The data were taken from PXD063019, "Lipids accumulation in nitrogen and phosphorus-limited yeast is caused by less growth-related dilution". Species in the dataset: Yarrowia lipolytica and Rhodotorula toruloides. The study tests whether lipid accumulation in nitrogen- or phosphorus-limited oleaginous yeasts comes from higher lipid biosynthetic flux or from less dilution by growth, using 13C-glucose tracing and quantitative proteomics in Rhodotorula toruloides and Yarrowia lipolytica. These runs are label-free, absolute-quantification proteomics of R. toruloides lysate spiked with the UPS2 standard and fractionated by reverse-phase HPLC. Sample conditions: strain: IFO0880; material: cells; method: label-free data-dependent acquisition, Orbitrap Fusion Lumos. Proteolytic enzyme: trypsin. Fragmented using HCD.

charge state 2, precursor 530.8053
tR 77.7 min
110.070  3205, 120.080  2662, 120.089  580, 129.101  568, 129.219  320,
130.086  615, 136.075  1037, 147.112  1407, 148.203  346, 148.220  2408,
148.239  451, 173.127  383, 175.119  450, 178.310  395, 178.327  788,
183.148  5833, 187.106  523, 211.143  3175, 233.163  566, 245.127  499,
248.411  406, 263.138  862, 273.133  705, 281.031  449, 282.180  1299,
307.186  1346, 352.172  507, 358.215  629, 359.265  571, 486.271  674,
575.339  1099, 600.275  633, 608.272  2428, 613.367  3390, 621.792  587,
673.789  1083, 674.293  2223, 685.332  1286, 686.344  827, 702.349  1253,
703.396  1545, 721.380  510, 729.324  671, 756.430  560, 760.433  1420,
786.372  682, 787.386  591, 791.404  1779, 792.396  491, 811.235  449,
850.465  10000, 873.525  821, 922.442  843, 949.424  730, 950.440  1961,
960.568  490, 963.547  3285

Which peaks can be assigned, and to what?
147.112 -> y1 | 359.265 -> y3 | 575.339 -> y5 | 703.396 -> y6 | 850.465 -> y7 | 963.547 -> y8 | 211.143 -> b2 | 358.215 -> b3 | 486.271 -> b4 | 702.349 -> b6 | 129.101 -> y1-H2O | 130.086 -> y1-NH3 | 183.148 -> a2 | 120.080 -> immonium F

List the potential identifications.
PLFQTDVLK (prob. 99%)